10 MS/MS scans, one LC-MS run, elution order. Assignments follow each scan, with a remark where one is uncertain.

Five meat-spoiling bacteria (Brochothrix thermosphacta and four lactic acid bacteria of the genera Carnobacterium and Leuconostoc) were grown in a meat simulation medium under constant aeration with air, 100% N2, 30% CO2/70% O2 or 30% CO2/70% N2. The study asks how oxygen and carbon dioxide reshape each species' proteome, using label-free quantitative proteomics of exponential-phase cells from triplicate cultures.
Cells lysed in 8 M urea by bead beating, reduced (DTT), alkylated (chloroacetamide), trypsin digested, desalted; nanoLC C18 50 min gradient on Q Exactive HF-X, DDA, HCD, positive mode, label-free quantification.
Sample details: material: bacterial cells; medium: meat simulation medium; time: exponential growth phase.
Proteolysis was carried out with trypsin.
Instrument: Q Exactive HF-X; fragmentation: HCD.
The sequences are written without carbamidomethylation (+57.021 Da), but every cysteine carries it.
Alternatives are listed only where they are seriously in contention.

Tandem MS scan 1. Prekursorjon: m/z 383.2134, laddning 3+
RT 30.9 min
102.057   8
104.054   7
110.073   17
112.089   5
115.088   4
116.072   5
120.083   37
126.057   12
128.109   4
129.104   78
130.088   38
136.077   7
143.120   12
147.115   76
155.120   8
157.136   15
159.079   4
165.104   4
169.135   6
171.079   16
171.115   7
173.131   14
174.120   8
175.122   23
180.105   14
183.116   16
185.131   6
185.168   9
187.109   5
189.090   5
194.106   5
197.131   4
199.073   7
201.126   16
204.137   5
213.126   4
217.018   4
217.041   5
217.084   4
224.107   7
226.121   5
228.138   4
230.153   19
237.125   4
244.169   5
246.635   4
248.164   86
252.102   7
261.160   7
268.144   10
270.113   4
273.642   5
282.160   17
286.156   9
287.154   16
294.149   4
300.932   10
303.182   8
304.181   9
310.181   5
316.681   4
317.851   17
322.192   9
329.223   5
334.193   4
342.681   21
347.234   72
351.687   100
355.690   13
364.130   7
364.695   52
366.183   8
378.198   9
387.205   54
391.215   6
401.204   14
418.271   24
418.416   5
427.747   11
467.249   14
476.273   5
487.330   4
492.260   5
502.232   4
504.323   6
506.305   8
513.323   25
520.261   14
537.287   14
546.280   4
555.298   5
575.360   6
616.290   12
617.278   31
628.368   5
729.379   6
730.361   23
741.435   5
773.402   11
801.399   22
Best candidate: FRSEN[Ammonia-loss]LAVTK
Confidence: likely
Identified fragments:
147.115,y1
248.164,y2
347.234,y3
174.120,y3²⁺
418.271,y4
628.368,y6
304.181,b2
391.215,b3
520.261,b4
617.278,b5
730.361,b6
801.399,b7
401.204,b7²⁺
129.104,y1-H2O
130.088,y1-NH3
230.153,y2-H2O
116.072,y2-NH3²⁺
329.223,y3-H2O
201.126,y4-NH3²⁺
287.154,b2-NH3
492.260,b9-H2O²⁺
773.402,a7
102.057,immonium E
112.089,immonium R-NH3
120.083,immonium F

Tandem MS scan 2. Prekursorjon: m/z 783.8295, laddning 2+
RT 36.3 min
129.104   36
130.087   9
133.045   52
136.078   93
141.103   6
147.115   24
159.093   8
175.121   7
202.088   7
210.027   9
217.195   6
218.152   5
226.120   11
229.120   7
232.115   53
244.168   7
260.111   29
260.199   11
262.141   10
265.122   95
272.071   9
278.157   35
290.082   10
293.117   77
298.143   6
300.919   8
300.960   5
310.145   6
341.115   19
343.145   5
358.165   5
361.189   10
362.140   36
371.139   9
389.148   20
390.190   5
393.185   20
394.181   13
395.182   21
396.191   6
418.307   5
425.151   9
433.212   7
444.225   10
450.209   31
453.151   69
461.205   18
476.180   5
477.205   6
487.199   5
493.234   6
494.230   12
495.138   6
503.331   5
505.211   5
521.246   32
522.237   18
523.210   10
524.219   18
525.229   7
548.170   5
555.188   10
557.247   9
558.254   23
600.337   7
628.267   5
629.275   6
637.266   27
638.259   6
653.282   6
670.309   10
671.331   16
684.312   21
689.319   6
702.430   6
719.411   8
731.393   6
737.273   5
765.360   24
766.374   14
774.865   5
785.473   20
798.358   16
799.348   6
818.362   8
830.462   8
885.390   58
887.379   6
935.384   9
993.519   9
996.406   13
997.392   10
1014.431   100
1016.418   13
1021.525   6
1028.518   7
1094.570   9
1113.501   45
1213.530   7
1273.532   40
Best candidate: YECVESNYAGDMK picked at isotope +1
Confidence: near certain
Identified fragments:
147.115,y1
278.157,y2
393.185,y3
450.209,y4
521.246,y5
684.312,y6
798.358,y7
885.390,y8
1014.431,y9
1113.501,y10
1273.532,y11
637.266,y11²⁺
293.117,b2
453.151,b3
129.104,y1-H2O
130.087,y1-NH3
628.267,y11-H2O²⁺
265.122,a2
425.151,a3
229.120,internal VE
232.115,internal CV-CO
260.111,internal CV
133.045,immonium C(cam)
136.078,immonium Y

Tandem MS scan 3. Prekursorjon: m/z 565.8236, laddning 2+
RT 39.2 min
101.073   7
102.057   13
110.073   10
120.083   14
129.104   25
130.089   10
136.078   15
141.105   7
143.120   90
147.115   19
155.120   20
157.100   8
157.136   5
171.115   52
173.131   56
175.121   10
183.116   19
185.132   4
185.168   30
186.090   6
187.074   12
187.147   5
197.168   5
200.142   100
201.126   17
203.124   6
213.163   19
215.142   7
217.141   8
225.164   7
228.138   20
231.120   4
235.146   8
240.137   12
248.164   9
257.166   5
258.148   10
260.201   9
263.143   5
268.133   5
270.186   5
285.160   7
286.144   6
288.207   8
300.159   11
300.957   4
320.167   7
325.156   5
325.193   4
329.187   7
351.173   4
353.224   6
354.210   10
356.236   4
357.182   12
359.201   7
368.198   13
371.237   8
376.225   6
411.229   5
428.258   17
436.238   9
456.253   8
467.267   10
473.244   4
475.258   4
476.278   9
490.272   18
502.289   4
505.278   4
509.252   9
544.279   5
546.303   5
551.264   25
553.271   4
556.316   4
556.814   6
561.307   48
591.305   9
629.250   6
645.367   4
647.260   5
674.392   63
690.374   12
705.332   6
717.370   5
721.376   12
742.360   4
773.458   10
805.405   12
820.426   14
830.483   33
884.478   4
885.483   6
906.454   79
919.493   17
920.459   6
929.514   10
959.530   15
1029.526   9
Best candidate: GLEGVIANQTK picked at isotope +1
Confidence: near certain
Identified fragments:
147.115,y1
248.164,y2
376.225,y3
490.272,y4
561.307,y5
674.392,y6
773.458,y7
830.483,y8
959.530,y9
171.115,b2
300.159,b3
357.182,b4
456.253,b5
129.104,y1-H2O
130.089,y1-NH3
359.201,y3-NH3
473.244,y4-NH3
544.279,y5-NH3
329.187,y6-NH3²⁺
143.120,a2
428.258,a5
556.316,p-H2O²⁺
556.814,p-NH3²⁺
268.133,internal EGV-H2O
270.186,internal GVI
286.144,internal EGV
101.073,immonium Q
102.057,immonium E

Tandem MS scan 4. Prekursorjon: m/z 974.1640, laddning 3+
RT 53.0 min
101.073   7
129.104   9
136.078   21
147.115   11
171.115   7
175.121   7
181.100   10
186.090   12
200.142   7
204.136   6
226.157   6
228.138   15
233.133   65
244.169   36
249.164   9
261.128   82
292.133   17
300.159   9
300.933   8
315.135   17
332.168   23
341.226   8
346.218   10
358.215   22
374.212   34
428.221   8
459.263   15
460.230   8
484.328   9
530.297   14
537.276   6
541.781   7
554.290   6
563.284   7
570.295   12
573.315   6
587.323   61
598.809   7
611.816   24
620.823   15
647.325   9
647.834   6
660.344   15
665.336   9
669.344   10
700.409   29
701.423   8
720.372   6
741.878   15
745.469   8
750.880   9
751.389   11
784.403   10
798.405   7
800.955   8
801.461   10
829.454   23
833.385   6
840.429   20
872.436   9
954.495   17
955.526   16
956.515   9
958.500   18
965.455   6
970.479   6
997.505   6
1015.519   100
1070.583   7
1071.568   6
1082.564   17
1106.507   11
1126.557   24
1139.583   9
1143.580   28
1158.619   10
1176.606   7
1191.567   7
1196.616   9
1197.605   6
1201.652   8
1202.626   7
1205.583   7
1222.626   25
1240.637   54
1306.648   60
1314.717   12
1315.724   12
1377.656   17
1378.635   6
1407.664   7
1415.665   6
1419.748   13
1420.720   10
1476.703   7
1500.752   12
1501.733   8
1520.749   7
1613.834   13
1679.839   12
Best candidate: M[Oxidation]LALAMHGLQGTPYIYQGEEIGATNPK picked at isotope +1
Confidence: near certain
Identified fragments:
147.115,y1
244.169,y2
358.215,y3
459.263,y4
530.297,y5
587.323,y6
700.409,y7
829.454,y8
958.500,y9
1015.519,y10
1143.580,y11
1306.648,y12
1419.748,y13
1679.839,y15
840.429,y15²⁺
261.128,b2
332.168,b3
784.403,b7
954.495,b9
1082.564,b10
541.781,b10²⁺
1139.583,b11
570.295,b11²⁺
1240.637,b12
620.823,b12²⁺
669.344,b13²⁺
1500.752,b14
750.880,b14²⁺
1613.834,b15
129.104,y1-H2O
226.157,y2-H2O
997.505,y10-H2O
1126.557,y11-NH3
563.284,y11-H2O²⁺
1222.626,b12-H2O
611.816,b12-H2O²⁺
660.344,b13-H2O²⁺
741.878,b14-H2O²⁺
233.133,a2
171.115,internal GL
186.090,internal QG
292.133,internal YQ
300.159,internal EIG
315.135,internal QGE
374.212,internal PYI
537.276,internal PYIY
665.336,internal PYIYQ
101.073,immonium Q
136.078,immonium Y
751.389,b14²⁺ iso1

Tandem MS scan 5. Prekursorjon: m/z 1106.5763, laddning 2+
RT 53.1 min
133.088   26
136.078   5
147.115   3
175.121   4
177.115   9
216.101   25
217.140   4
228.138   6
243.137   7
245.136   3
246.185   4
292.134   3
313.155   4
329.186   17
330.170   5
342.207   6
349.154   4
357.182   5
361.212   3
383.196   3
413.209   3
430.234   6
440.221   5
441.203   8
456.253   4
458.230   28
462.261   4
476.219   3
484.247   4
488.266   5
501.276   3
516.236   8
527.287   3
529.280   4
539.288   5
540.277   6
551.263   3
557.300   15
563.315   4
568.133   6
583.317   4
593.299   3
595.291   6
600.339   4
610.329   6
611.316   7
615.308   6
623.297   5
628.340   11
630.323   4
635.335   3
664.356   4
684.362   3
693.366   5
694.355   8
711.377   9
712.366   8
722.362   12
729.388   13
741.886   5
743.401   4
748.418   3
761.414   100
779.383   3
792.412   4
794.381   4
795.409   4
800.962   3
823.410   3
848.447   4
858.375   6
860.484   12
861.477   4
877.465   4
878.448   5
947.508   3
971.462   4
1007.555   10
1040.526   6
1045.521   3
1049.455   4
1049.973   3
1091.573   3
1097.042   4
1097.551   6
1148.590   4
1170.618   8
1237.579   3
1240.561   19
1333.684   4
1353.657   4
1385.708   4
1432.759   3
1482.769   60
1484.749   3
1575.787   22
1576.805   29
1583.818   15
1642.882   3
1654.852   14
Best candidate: TNLEVATPSQYFVPTTTDVK picked at isotope +1
Confidence: near certain
Identified fragments:
147.115,y1
246.185,y2
361.212,y3
462.261,y4
563.315,y5
664.356,y6
761.414,y7
860.484,y8
1007.555,y9
1170.618,y10
1385.708,y12
693.366,y12²⁺
1482.769,y13
741.886,y13²⁺
1583.818,y14
792.412,y14²⁺
1654.852,y15
877.465,y16²⁺
216.101,b2
329.186,b3
458.230,b4
557.300,b5
628.340,b6
729.388,b7
743.401,y7-H2O
684.362,y12-H2O²⁺
440.221,b4-H2O
441.203,b4-NH3
539.288,b5-H2O
540.277,b5-NH3
610.329,b6-H2O
611.316,b6-NH3
711.377,b7-H2O
712.366,b7-NH3
430.234,a4
600.339,a6
228.138,internal NL
243.137,internal LE
292.134,internal QY
313.155,internal PSQ
342.207,internal LEV
357.182,internal NLE
456.253,internal NLEV
476.219,internal PSQY
516.236,internal PTTTD
615.308,internal PTTTDV
722.362,internal PSQYFV
136.078,immonium Y

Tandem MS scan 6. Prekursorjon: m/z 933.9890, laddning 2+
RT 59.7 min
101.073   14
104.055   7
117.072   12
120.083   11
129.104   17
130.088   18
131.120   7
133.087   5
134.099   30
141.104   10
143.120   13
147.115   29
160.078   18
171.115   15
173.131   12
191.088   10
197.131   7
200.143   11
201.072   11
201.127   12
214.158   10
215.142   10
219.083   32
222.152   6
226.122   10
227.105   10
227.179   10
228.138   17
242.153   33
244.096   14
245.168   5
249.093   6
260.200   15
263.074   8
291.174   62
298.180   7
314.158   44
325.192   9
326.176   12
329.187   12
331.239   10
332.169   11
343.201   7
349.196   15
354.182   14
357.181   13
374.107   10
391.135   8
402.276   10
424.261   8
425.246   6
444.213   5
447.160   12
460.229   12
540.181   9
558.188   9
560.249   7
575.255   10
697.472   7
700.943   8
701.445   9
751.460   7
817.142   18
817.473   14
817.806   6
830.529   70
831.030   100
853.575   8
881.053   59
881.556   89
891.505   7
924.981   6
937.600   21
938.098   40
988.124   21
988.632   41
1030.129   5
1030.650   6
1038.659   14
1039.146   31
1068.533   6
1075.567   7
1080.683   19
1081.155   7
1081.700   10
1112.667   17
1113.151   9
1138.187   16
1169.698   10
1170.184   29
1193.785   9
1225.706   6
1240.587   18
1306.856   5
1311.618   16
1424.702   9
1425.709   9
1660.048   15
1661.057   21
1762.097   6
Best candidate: QLTVLAGDFYSGLYYR picked at isotope +1
Confidence: likely
Identified fragments:
1068.533,y8
1240.587,y10
1311.618,y11
1424.702,y12
242.153,b2
343.201,b3
325.192,b3-H2O
326.176,b3-NH3
424.261,b4-H2O
425.246,b4-NH3
101.073,a1
214.158,a2
924.981,p-NH3²⁺
120.083,immonium F
1425.709,y12 iso1

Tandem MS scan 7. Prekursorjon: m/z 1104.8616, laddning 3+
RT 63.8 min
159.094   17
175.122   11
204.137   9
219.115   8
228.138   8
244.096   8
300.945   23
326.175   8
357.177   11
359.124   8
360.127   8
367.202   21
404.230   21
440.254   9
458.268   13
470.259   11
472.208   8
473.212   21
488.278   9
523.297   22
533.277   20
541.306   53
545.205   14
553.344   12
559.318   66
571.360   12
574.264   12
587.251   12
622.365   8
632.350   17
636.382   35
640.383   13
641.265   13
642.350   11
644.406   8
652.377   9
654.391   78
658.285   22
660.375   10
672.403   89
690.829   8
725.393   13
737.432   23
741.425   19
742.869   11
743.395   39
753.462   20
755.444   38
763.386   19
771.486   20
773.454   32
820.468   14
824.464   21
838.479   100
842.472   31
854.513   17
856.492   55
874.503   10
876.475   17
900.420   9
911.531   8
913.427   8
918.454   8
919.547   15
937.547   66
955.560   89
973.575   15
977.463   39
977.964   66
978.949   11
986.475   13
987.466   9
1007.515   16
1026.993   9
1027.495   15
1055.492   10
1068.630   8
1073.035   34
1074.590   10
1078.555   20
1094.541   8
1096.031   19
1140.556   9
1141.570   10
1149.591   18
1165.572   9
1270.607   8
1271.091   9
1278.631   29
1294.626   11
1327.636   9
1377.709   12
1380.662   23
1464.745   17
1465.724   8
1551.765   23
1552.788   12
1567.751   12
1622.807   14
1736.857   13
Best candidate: WDNELLEMLN[Deamidated]VPESM[Oxidation]LPEVHDSSYVYGK picked at isotope +1
Confidence: likely
Also possible: WDNELLEMLNVPESM[Oxidation]LPEVHDSSYVYGK picked at isotope +2, long shot
Identified fragments under the best match:
204.137,y2
367.202,y3
1055.492,y9
1380.662,y12
690.829,y12²⁺
977.463,y17²⁺
1026.993,y18²⁺
1271.091,y22²⁺
1327.636,y23²⁺
545.205,b4
658.285,b5
900.420,b7
641.265,b5-NH3
159.094,immonium W
977.964,y17²⁺ iso1
1027.495,y18²⁺ iso1

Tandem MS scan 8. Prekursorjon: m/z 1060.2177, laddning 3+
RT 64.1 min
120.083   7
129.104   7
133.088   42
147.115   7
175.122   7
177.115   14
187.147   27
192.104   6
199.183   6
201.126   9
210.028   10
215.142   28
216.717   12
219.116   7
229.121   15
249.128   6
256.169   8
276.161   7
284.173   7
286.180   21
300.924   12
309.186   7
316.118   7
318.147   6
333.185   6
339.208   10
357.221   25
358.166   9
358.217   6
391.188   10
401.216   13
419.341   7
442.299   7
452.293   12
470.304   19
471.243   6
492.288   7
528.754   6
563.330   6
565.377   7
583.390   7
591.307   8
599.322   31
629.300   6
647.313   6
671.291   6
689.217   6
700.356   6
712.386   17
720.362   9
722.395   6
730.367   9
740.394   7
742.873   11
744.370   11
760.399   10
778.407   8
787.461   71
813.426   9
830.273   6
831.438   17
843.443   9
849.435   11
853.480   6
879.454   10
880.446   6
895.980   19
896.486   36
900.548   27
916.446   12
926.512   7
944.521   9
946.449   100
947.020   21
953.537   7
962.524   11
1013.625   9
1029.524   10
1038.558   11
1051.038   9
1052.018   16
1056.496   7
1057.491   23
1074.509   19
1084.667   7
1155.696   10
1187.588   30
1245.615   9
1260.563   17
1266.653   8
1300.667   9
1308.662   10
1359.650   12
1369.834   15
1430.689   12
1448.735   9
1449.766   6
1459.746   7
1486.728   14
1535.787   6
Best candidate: FTSIDTIAISETPTTLGEILQPEETVDEK picked at isotope +1
Confidence: very likely
Identified fragments:
147.115,y1
276.161,y2
391.188,y3
591.307,y5
720.362,y6
946.449,y8
1074.509,y9
1187.588,y10
1300.667,y11
1486.728,y13
249.128,b2
778.407,b7
849.435,b8
962.524,b9
129.104,y1-H2O
1056.496,y9-H2O
1057.491,y9-NH3
528.754,y9-H2O²⁺
318.147,b3-H2O
647.313,b6-H2O
760.399,b7-H2O
831.438,b8-H2O
944.521,b9-H2O
1459.746,b14-H2O
286.180,internal TIA
339.208,internal LQP
452.293,internal ILQP
120.083,immonium F

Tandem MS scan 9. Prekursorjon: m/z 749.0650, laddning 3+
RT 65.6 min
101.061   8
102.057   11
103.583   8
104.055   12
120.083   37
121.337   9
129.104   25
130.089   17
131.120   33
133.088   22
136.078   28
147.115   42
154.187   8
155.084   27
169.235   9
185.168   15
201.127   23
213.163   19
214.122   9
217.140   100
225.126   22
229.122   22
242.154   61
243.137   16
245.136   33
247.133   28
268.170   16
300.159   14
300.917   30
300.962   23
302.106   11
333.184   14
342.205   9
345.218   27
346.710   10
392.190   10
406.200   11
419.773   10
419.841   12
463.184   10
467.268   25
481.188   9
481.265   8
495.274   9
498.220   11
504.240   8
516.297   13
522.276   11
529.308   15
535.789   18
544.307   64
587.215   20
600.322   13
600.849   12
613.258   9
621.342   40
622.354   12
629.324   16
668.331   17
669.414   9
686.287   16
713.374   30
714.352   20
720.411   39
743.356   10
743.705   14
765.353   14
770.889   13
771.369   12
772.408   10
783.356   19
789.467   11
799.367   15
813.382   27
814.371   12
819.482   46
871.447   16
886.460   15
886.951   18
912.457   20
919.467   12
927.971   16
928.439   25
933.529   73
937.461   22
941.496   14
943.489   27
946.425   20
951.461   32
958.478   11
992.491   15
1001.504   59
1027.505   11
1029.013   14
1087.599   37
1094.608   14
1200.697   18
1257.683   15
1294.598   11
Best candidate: LGVDHVVVNPGLVYGLDNILD + an aluminium ion in place of three protons (+23.958 Da) (site open)
Confidence: very likely
Identified fragments:
247.133,y2
613.258,y5
783.356,y7
946.425,y8
522.276,b5
621.342,b6
720.411,b7
819.482,b8
933.529,b9
467.268,b9²⁺
1087.599,b11
544.307,b11²⁺
1200.697,b12
600.849,b12²⁺
886.460,b17²⁺
943.489,b18²⁺
229.122,y2-H2O
342.205,y3-H2O
765.353,y7-H2O
535.789,b11-NH3²⁺
268.170,internal PGL
136.078,immonium Y

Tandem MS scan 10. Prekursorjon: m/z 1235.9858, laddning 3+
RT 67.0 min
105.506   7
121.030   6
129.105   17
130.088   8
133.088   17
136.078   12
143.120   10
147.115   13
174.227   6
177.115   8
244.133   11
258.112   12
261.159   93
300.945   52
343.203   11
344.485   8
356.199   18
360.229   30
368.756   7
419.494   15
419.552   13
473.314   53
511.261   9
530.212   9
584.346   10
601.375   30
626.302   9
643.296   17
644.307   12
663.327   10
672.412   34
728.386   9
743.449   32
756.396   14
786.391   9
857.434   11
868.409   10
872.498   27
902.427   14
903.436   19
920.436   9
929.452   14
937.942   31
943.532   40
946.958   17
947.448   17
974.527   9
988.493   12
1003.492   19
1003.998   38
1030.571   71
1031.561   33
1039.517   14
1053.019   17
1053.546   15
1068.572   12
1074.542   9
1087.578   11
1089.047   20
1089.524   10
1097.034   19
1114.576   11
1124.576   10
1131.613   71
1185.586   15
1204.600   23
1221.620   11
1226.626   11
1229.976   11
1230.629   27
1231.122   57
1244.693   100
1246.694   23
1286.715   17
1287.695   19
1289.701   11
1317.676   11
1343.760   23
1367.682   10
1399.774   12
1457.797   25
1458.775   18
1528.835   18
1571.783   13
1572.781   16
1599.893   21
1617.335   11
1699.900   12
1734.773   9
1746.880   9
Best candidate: EAGITADYVAGHSLGEYSALVAANVLTSAEAAQLVNK picked at isotope +2
Confidence: near certain
Identified fragments:
147.115,y1
261.159,y2
360.229,y3
473.314,y4
601.375,y5
672.412,y6
743.449,y7
872.498,y8
943.532,y9
1030.571,y10
1131.613,y11
1244.693,y12
1343.760,y13
1457.797,y14
1528.835,y15
1599.893,y16
258.112,b3
920.436,b9
1185.586,b12
786.391,b16²⁺
946.958,b19²⁺
1003.492,b20²⁺
1053.019,b21²⁺
1230.629,b25²⁺
129.105,y1-H2O
130.088,y1-NH3
244.133,y2-NH3
343.203,y3-NH3
584.346,y5-NH3
1114.576,y11-NH3
902.427,b9-H2O
1367.682,b14-H2O
937.942,b19-H2O²⁺
1221.620,b25-H2O²⁺
356.199,internal VAAN
136.078,immonium Y
903.436,b9-H2O iso1
1003.998,b20²⁺ iso1
1231.122,b25²⁺ iso1